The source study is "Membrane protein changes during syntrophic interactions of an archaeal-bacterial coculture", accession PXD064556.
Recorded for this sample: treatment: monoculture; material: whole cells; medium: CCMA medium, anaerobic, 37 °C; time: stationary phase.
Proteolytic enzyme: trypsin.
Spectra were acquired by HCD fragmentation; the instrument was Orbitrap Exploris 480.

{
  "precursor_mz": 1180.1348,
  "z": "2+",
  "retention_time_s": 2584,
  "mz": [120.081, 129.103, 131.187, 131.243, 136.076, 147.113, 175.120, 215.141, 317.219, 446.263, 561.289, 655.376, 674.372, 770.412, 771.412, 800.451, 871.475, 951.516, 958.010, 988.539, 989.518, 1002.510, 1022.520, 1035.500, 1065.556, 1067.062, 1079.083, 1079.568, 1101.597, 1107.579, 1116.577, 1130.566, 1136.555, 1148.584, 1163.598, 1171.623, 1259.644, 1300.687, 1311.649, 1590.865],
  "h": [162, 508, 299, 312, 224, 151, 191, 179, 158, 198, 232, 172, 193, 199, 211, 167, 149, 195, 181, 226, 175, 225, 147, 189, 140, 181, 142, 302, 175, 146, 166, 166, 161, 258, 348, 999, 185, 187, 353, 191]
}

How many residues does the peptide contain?
21 residues long.

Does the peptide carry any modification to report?
No, nothing to report.

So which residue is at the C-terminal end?
That is lysine (K).

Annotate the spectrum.
y1 +K 147.113 | y3 +LG 317.219 | y4 +E 446.263 | y5 +D 561.289 | y6 +I 674.372 | y9 +TNV 988.539 | y10 +I 1101.597 | b6 655.376 | b7 +D 770.412 | b9 +TM 1002.510 | b10 +Q 1130.566 | y1-H2O 129.103 | y20-NH3 2+ 1107.579 | prec-NH3 2+ 1171.623

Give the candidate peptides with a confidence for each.
  KVENAIDTMQKITNVIDELGK (very strong, 99%)